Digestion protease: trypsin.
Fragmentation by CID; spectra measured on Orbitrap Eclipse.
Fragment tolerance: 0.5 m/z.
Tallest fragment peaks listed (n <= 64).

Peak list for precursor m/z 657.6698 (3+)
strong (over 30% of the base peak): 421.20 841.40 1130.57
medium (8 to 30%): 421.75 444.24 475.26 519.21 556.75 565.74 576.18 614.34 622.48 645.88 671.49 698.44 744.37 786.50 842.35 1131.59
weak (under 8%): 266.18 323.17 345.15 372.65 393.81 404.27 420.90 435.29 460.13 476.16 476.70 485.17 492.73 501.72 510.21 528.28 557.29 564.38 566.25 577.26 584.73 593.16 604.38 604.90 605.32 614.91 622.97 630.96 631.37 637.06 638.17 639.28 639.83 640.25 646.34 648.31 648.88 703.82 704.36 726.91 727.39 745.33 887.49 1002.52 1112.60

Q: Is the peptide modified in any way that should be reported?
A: Yes. Modification entry: a TMTpro tag on the N-terminus and carbamidomethylation on C15.

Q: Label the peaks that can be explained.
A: y(7)²⁺ 372.65; b(1) 404.27; y(8)²⁺ 421.20; b(6)²⁺ 444.24; b(2) 475.26; y(9)²⁺ 485.17; y(4) 519.21; b(8)-H2O²⁺ 556.75; b(8)²⁺ 565.74; y(5) 576.18; y(5) iso1 577.26; y(11)²⁺ 593.16; b(9)²⁺ 614.34; b(4) 671.49; b(11)²⁺ 698.44; b(12)²⁺ 726.91; y(7) 744.37; y(7) iso1 745.33; b(5) 786.50; y(8) 841.40; y(8) iso1 842.35; b(6) 887.49; b(7) 1002.52; b(8)-H2O 1112.60; b(8) 1130.57; b(8) iso1 1131.59

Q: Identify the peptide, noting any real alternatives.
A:
#1 (tmtpro)-VAPVDTDQPPAGPSC(cam)R, almost certain, 99%

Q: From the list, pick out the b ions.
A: b1, b2, b4, b5, b6, b7, b8, b9, b11 and b12.

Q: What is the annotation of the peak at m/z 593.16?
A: Assignment for m/z 593.16: y(11)²⁺, i.e. the last 11 residues (TDQPPAGPSCR), charge 2+.

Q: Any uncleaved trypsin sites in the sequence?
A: Zero missed sites.

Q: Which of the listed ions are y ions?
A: y4, y5, y7, y8, y9 and y11.